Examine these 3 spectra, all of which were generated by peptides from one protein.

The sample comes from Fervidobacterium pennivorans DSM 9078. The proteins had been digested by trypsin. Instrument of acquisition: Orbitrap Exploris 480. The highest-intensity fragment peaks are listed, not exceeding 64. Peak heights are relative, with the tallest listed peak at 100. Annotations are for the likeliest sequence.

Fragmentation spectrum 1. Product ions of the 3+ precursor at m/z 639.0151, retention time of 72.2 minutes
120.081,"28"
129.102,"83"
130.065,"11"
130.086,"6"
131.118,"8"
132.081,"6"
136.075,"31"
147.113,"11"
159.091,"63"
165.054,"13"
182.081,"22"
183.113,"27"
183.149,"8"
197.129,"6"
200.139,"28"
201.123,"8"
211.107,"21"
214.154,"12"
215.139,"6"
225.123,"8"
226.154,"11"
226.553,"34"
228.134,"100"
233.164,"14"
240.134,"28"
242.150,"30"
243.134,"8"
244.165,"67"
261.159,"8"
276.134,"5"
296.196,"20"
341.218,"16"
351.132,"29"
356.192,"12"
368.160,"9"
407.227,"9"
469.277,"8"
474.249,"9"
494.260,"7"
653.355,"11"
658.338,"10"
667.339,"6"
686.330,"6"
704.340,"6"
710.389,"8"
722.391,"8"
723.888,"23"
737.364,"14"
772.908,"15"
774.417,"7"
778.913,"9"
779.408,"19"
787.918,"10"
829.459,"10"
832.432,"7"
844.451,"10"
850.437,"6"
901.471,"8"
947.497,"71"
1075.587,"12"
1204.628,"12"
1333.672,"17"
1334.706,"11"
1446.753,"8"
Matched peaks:
* 129.102 = y1-H2O+
* 130.086 = y1-NH3+
* 136.075 = Y immonium
* 147.113 = y1+
* 159.091 = W immonium
* 200.139 = a2+
* 211.107 = b2-NH3+
* 214.154 = int IQ-CO
* 215.139 = int IE-CO
* 225.123 = int IE-H2O
* 226.154 = y2-H2O+
* 228.134 = b2+
* 242.150 = int IQ
* 243.134 = int IE
* 244.165 = y2+
* 341.218 = b3+
* 356.192 = int NIQ
* 407.227 = y3+
* 469.277 = b4+
* 474.249 = y8++
* 494.260 = y4+
* 658.338 = y11-H2O++
* 667.339 = y11++
* 704.340 = int PLGWSY
* 723.888 = y12++
* 737.364 = y6+
* 778.913 = y13-H2O++
* 779.408 = y13-NH3++
* 787.918 = y13++
* 832.432 = y7-H2O+
* 844.451 = y14++
* 850.437 = y7+
* 901.471 = y15++
* 947.497 = y8+
* 1075.587 = y9+
* 1204.628 = y10+
* 1333.672 = y11+
* 1446.753 = y12+
Ranked matches:
- LNIQIEEKPLGWSYPK | 99%

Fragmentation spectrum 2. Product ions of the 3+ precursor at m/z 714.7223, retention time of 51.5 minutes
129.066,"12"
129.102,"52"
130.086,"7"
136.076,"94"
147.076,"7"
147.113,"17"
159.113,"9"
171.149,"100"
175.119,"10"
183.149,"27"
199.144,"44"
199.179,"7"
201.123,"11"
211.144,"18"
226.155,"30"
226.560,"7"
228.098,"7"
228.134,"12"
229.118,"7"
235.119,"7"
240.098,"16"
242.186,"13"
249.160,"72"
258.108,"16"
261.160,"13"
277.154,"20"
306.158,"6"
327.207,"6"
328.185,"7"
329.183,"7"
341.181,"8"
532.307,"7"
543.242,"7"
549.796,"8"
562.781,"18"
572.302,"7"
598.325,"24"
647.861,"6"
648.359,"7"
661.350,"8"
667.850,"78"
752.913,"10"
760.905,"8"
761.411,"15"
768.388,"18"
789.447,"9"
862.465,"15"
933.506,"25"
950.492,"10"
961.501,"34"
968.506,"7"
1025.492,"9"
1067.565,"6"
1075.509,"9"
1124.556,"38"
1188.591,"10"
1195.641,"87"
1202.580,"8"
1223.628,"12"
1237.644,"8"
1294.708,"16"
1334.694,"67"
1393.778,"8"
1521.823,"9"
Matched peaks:
* 136.076 = Y immonium
* 175.119 = y1+
* 249.160 = a2+
* 277.154 = b2+
* 329.183 = y5-NH3++
* 549.796 = y9++
* 598.325 = y10++
* 647.861 = y11++
* 648.359 = y11++ M+1
* 752.913 = y13-NH3++
* 761.411 = y6+
* 862.465 = y7+
* 933.506 = y17++
* 1195.641 = y10+
* 1294.708 = y11+
* 1393.778 = y12+
* 1521.823 = y13+
Ranked matches:
- YLGSTVQVVPHVTSEIKER | 99%

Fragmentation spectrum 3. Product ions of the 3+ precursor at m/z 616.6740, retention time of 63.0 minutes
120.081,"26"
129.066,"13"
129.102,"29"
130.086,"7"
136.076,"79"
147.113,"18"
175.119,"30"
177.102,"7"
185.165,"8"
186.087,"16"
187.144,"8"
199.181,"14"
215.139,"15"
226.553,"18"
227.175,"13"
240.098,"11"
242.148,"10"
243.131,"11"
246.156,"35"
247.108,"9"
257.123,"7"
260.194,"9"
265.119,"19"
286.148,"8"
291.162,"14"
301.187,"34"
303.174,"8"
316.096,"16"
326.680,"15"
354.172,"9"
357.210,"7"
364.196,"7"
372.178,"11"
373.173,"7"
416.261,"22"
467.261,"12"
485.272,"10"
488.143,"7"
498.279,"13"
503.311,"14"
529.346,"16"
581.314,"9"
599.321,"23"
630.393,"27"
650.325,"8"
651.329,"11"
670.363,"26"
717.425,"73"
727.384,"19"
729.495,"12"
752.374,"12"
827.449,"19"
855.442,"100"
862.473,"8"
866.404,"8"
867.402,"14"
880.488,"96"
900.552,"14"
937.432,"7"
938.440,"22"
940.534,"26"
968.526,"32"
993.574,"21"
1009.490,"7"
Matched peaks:
* 129.066 = int AG
* 136.076 = Y immonium
* 175.119 = y1+
* 186.087 = int GQ
* 187.144 = int IT-CO
* 199.181 = int II-CO
* 215.139 = int IT
* 227.175 = int II
* 242.148 = int QI
* 257.123 = int AGQ
* 286.148 = y2-NH3+
* 291.162 = b5-H2O++
* 303.174 = y2+
* 326.680 = b6-H2O++
* 364.196 = b7++
* 416.261 = y3+
* 498.279 = b4+
* 529.346 = y4+
* 581.314 = b5-H2O+
* 599.321 = b5+
* 630.393 = y5+
* 651.329 = b12-H2O++
* 670.363 = b6+
* 717.425 = y6+
* 727.384 = b7+
* 827.449 = a8+
* 855.442 = b8+
* 862.473 = y7-H2O+
* 880.488 = y7+
* 940.534 = a9+
* 968.526 = b9+
* 993.574 = y8+
Ranked matches:
- RNNITAGQIYSTIIQR | 99%

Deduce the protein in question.
CTP synthase (pyrG, H9UB52).

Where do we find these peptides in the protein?
RNNITAGQIYSTIIQR (87-102), YLGSTVQVVPHVTSEIKER (108-126), LNIQIEEKPLGWSYPK (262-277).

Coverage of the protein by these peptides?
The protein has 525 residues and they cover 51 of them (10%).